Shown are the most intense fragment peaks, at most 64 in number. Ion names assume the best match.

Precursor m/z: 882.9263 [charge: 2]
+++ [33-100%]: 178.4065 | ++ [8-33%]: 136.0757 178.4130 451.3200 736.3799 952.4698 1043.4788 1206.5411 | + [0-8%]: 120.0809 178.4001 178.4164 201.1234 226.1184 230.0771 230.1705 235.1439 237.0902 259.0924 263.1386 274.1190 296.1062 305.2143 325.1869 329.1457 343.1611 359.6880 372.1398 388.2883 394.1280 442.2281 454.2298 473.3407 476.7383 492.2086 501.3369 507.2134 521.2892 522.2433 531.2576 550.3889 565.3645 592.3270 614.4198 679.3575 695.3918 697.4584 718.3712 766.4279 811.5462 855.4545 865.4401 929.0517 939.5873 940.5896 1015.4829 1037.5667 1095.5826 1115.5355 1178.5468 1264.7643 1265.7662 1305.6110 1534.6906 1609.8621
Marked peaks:
| m/z | ion |
|---|---|
| 521.29 | b2 |
| 592.33 | b3 |
| 679.36 | b4 |
| 736.38 | b5 |
| 1043.48 | b7 |
| 1206.54 | b8 |
| 1305.61 | b9 |
| 1534.69 | b11 |
| 442.23 | y4-H2O |
| 718.37 | b5-H2O |
| 865.44 | b6-H2O |
| 1015.48 | a7 |
| 1178.55 | a8 |
| 329.15 | int(VND) |
| 343.16 | int(NDI) |
| 492.21 | int(YVND) |
| 120.08 | immonium F |
| 136.08 | immonium Y |
| 305.21 | cleaved tag |
Likeliest peptide: [TMTpro]-SEASGFC[Carbamidomethyl]YVNDIV
Match confidence: very strong
Chemical formula: C71[13C]7H118N16[15N]2O26S
Explained intensity: 28%
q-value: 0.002
Neutral mass: 1763.838 Da
Termini: one end was not made by the enzyme
Order not fixed by the main ion series: S1-E2, F6-C7, N10-D11, I12-V13

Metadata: The sample comes from Homo sapiens. The digesting enzyme was trypsin. Data were collected with HCD fragmentation on Orbitrap Fusion Lumos.